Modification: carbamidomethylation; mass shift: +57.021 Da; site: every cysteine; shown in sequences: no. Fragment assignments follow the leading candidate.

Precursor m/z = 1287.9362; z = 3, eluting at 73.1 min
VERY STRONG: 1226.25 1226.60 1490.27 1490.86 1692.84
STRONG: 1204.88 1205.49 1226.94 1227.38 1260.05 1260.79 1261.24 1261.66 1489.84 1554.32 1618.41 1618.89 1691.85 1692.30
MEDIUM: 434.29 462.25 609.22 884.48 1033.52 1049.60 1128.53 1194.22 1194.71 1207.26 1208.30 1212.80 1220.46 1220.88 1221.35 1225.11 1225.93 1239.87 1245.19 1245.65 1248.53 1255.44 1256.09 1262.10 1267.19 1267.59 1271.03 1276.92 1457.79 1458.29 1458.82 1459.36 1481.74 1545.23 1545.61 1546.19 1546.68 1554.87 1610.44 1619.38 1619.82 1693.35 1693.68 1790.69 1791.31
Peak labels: 1049.60 y8+; 1261.66 y10+; 1260.79 y20++; 1489.84 y24++; 1618.41 y26++; 1691.85 y27++; 1128.53 y27+++; 1226.25 y30+++; 1245.19 y31+++; 462.25 b5-H2O+; 609.22 b6-H2O+; 884.48 b8+ or y7-H2O+
Best hit: EGPPVFEQPEMTYEKLMEYGNMLVM(ox)EQENVKR
How sure: 25%
Lower-ranked matches: EGPPVFEQPEMTYEKLMEYGNM(ox)LVMEQENVKR, 15%; EGPPVFEQPEMTYEKLM(ox)EYGNMLVMEQENVKR, 15%; EGPPVFEQPEM(ox)TYEKLMEYGNMLVMEQENVKR, 5%
Positional isomers that this scan does not fully resolve.

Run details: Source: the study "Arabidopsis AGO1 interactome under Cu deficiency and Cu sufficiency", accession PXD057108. The sample was obtained from Arabidopsis thaliana. Sample details: strain: Col-0; material: seedlings; time: 12 days growth; extract: Strep-Tactin affinity purification of TST-AGO1 complexes. Enzyme: trypsin. The instrument in this experiment was Orbitrap Fusion; ions were fragmented by CID. Low-resolution MS/MS; allow 0.5 m/z on fragment masses.